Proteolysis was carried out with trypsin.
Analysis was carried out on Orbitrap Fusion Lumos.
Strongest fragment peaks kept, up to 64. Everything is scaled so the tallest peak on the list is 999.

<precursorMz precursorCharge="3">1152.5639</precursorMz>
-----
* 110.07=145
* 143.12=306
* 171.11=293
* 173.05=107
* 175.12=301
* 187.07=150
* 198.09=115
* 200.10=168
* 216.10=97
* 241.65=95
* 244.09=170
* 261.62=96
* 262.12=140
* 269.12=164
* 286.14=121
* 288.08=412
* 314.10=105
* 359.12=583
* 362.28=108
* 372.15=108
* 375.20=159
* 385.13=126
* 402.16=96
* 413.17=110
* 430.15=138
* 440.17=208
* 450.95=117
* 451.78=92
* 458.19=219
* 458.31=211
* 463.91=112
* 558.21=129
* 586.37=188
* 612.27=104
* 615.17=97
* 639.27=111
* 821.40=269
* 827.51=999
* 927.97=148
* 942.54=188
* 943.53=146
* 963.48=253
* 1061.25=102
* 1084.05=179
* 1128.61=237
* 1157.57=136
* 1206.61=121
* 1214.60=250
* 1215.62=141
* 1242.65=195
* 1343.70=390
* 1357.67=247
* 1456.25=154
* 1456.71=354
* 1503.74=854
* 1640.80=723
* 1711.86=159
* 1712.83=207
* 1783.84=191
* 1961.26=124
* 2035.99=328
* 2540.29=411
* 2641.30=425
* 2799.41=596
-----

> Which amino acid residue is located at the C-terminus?
R, arginine.

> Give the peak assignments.
175.12: y1, 458.31: y4, 586.37: y5, 827.51: y7, 942.54: y8, 1128.61: y9, 1242.65: y10, 1343.70: y11, 1503.74: y12, 1640.80: y13, 1711.86: y14, 2540.29: y22, 2641.30: y23, 2799.41: y25, 171.11: b2, 286.14: b3, 458.19: b5, 2035.99: y18-NH3, 440.17: b5-H2O, 639.27: b7-H2O, 143.12: a2, 173.05: int(DG), 187.07: int(AD), 198.09: int(QS-H2O), 200.10: int(AQ), 216.10: int(QS), 244.09: int(ADG), 262.12: int(NF), 288.08: int(DGD), 359.12: int(ADGD), 372.15: int(GDAQ), 375.20: int(LNF), 402.16: int(DAQS), 110.07: immonium H

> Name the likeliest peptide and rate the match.
- VADGDAQSATLNFLQAAAAHC(cam)TNWDLQQGLLR	near certain